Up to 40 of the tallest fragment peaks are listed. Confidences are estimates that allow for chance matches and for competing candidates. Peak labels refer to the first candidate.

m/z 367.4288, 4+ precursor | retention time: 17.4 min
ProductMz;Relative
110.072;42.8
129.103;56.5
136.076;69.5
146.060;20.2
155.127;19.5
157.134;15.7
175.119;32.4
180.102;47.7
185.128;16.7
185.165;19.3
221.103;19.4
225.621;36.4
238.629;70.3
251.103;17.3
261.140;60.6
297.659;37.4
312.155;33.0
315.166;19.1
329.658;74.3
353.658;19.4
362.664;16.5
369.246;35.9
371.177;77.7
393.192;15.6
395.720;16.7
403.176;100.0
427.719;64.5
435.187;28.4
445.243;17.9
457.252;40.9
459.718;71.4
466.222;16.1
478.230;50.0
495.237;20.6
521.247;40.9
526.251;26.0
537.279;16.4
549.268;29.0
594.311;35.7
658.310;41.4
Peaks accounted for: 110.072 Imm-H, 136.076 Imm-Y, 157.134 internal AI-CO, 175.119 y1, 185.128 internal AI, 297.659 y6-CH4SO(2+), 315.166 b3, 329.658 y6(2+), 371.177 y7-CH4SO(2+), 393.192 y3, 403.176 y7(2+), 427.719 y8-CH4SO(2+), 457.252 y5-CH4SO, 459.718 y8(2+), 478.230 b4, 495.237 y9(2+), 521.247 y5, 549.268 b5, 594.311 y6-CH4SO, 658.310 y6
Proposed peptide: AKDYAIM[Oxidation]HGAAM[Oxidation]R
Estimated probability: 99%
Runners-up: none
Elemental formula: C61H99N19O19S2 | Backbone bonds with an ion: 8 of 12 | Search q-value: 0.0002

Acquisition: The sample under study is from Drosophila melanogaster. Sample details: strain: S2R+; material: cells; silac mix: Hakai knockdown (heavy) vs lacZ control knockdown (light), forward. Proteins were cut into peptides with trypsin. Spectra were recorded on Q Exactive Plus using HCD fragmentation.